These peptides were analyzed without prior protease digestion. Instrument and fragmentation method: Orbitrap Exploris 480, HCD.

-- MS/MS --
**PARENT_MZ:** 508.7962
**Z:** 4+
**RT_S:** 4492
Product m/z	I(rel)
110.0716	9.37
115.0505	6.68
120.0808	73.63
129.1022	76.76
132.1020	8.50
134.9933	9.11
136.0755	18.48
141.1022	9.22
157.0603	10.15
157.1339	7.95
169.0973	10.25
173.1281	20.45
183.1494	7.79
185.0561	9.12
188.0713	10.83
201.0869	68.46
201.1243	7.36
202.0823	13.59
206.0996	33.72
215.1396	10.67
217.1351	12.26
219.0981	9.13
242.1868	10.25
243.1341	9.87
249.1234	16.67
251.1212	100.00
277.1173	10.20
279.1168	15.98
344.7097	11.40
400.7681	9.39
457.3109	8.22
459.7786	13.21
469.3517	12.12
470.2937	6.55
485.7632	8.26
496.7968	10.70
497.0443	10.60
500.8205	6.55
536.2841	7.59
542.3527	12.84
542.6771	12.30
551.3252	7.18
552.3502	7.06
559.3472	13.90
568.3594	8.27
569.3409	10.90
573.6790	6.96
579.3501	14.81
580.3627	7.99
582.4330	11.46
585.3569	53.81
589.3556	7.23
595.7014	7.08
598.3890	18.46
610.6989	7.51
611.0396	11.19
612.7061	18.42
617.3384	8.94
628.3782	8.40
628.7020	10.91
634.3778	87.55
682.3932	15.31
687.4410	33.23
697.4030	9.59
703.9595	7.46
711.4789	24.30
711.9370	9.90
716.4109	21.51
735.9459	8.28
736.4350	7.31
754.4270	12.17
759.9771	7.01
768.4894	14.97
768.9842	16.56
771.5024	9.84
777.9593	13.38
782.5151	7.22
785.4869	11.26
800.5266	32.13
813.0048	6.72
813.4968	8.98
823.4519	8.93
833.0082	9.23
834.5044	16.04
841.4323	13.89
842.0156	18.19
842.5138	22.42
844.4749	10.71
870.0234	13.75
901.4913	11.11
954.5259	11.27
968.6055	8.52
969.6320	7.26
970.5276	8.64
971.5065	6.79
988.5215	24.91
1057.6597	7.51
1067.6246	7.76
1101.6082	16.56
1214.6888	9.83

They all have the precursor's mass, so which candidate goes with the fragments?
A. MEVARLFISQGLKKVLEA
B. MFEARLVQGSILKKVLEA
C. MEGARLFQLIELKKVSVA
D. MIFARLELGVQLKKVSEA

Option: B; peptide: MFEARLVQGSILKKVLEA. The matched b and y ions number 6 for A, 12 for B, 1 for C and 2 for D.

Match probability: 99%
Labelled peaks: 120.0808 imm F, 201.0869 y(2)-H2O, 219.0981 y(2), 251.1212 a(2), 279.1168 b(2), 400.7681 y(7)²⁺, 457.3109 y(8)²⁺, 469.3517 int. LKKV, 500.8205 y(9)²⁺, 559.3472 y(5), 585.3569 y(16)³⁺, 634.3778 y(17)³⁺, 687.4410 y(6), 768.4894 y(14)-H2O²⁺, 768.9842 y(14)-NH3²⁺, 782.5151 y(7)-H2O, 800.5266 y(7), 813.0048 y(15)²⁺, 1057.6597 y(10)